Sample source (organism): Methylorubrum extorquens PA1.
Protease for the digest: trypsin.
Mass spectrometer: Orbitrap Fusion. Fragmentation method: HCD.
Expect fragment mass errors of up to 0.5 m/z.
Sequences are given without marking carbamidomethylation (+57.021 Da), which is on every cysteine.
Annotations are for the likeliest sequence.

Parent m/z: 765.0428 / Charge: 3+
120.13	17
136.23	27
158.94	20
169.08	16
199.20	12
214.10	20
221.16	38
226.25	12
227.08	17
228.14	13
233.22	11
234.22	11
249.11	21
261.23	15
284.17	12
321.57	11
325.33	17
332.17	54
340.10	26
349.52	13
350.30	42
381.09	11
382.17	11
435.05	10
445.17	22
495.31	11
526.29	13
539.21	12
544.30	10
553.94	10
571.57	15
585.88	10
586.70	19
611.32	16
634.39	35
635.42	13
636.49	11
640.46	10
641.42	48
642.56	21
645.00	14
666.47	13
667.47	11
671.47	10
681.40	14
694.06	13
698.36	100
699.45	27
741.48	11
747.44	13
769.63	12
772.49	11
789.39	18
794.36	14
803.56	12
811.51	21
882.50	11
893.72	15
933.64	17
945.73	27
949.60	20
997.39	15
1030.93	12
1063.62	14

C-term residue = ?
Lysine, written K.

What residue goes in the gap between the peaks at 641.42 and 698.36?
The distance between the peaks is 56.94, which fits the residue mass of glycine (G), 57.02.

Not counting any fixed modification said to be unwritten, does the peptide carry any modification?
Yes, specifically oxidation on M18.

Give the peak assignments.
- y6, 698.36
- b3-H2O, 332.17
- y5, 641.42
- b3, 350.30
- a2, 221.16
- y6 isotope, 699.45
- immonium Y, 136.23
- y5 isotope, 642.56
- y7, 811.51
- immonium F, 120.13
- y6-NH3, 681.40
- y4-H2O, 526.29
- y8, 882.50
- y2, 234.22
- y4, 544.30
- b6-H2O, 671.47

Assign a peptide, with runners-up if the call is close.
TFTLPELPYAYDALGPYM(ox)SK - firm

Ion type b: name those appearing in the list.
b3.